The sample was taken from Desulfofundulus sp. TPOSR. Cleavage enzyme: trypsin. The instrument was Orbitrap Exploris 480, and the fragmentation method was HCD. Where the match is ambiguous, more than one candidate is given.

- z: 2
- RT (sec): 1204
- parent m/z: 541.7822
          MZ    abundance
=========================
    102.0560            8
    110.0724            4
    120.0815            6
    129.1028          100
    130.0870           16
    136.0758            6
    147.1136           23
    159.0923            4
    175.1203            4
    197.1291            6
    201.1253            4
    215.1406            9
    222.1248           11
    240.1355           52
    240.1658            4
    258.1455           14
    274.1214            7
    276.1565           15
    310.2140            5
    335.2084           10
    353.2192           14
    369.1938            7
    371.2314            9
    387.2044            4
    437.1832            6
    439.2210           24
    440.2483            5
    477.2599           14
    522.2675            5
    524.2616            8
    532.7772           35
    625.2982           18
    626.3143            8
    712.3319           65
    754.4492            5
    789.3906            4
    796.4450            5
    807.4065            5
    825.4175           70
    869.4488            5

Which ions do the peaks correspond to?
* 147.1136 = y1
* 276.1565 = y2
* 439.2210 = y3
* 625.2982 = y4
* 712.3319 = y5
* 825.4175 = y6
* 477.2599 = y7^2
* 258.1455 = b2
* 371.2314 = b3
* 807.4065 = b6
* 129.1028 = y1-H2O
* 130.0870 = y1-NH3
* 240.1355 = b2-H2O
* 353.2192 = b3-H2O
* 440.2483 = b4-H2O
* 789.3906 = b6-H2O
* 102.0560 = a1
* 532.7772 = precursor-H2O^2
* 201.1253 = internal LS
* 274.1214 = internal SW
* 369.1938 = internal LSW-H2O
* 387.2044 = internal LSW
* 437.1832 = internal SWY
* 136.0758 = Y immonium
* 159.0923 = W immonium

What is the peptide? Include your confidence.
EKLSWYEK - 99%

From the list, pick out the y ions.
y1, y2, y3, y4, y5, y6 and y7.

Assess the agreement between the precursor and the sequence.
The theoretical value, m/z 541.7795, yields a relative error of +5.0 ppm.